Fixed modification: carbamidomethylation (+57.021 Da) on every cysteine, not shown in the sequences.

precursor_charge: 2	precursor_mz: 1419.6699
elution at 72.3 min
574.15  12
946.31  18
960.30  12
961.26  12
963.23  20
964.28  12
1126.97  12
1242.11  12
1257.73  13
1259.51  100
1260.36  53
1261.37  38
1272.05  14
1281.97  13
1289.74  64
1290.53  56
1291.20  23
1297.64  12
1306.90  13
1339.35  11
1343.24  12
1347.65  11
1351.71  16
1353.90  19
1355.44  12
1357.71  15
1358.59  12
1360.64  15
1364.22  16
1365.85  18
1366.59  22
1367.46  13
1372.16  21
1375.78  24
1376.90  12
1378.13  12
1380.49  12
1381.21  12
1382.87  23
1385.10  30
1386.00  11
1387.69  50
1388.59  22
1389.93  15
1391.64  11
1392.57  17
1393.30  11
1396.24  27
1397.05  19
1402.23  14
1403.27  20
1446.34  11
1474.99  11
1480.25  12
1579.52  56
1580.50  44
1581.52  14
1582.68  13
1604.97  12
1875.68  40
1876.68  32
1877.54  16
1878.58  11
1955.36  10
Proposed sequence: LFPCLFGQPSSM(+15.99)VVPSDSEGLPSDQK (90%)
PTMs: oxidation on M12
Elemental formula: C124H192N30O42S2
Monoisotopic mass: 2837.3252 Da
Mass error: +0.0 ppm
Intensity explained: 35%
Backbone bonds with an ion: 6 of 25
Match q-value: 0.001
Order not shown by the fragments: L1-F2, P3-Q8, P9-M12, P15-D17, S18-L21, P22-K26
Matched peaks: 574.15 y5, 946.31 b8-NH3, 960.30 y9, 963.23 b8, 964.28 b8 M+1, 1259.51 y12, 1260.36 y12 M+1, 1289.74 y24++, 1381.21 b12, 1579.52 b14, 1580.50 b14 M+1, 1875.68 y18, 1876.68 y18 M+1

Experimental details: Enzyme: trypsin. Fragmentation technique: CID. Fragment masses are of low resolution, good to about 0.5 m/z.